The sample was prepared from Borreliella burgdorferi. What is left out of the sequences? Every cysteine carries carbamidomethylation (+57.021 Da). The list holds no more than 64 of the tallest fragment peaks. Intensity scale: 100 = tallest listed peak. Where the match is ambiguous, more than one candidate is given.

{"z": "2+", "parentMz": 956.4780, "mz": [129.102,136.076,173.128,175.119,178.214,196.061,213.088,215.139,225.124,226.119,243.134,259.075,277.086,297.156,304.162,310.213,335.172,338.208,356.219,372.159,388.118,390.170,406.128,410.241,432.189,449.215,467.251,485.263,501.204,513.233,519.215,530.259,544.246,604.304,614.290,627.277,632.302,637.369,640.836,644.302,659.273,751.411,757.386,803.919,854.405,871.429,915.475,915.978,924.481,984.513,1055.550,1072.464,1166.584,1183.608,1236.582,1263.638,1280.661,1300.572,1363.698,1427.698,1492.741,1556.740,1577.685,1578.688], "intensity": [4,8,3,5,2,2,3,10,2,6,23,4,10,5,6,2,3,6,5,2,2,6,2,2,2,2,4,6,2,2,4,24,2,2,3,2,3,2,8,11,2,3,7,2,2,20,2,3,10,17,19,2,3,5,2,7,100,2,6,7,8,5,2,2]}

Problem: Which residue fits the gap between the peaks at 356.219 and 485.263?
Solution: For a gap of 129.044, the match is glutamate (E), with residue mass 129.043.

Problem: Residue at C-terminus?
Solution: R, arginine.

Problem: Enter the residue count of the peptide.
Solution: 16 residues long.

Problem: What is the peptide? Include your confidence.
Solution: ELIEM[Oxidation]PQALNLNPEER - 0.99

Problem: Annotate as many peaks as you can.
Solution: 1280.661: y11; 530.259: y4; 243.134: b2; 871.429: y7; 1055.550: y9; 984.513: y8; 644.302: y5; 215.139: a2; 924.481: precursor-CH4SO²⁺; 277.086: int(EM[Oxidation]); 640.836: y11²⁺; 1492.741: y13-CH4SO; 757.386: y6; 1427.698: y12; 1263.638: y11-NH3; 338.208: b3-H2O; 390.170: int(IEM[Oxidation]); 1363.698: y12-CH4SO; 304.162: y2; 485.263: b4; 226.119: int(PQ); 1556.740: y13; 175.119: y1; 356.219: b3; 1183.608: y10; 297.156: int(PQA); 467.251: b4-H2O; 259.075: int(EM[Oxidation]-H2O); 614.290: b5-H2O; 1166.584: y10-NH3; 632.302: b5; 854.405: y7-NH3; 513.233: y4-NH3; 604.304: a5; 372.159: int(IEM[Oxidation]-H2O); 410.241: int(PQAL); 627.277: y5-NH3; 637.369: int(PQALNL); 225.124: b2-H2O

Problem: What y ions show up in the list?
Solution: y1, y2, y4, y5, y6, y7, y8, y9, y10, y11, y12 and y13.

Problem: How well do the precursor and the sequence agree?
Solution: Calculation gives m/z 956.4777, hence an error of +0.3 ppm.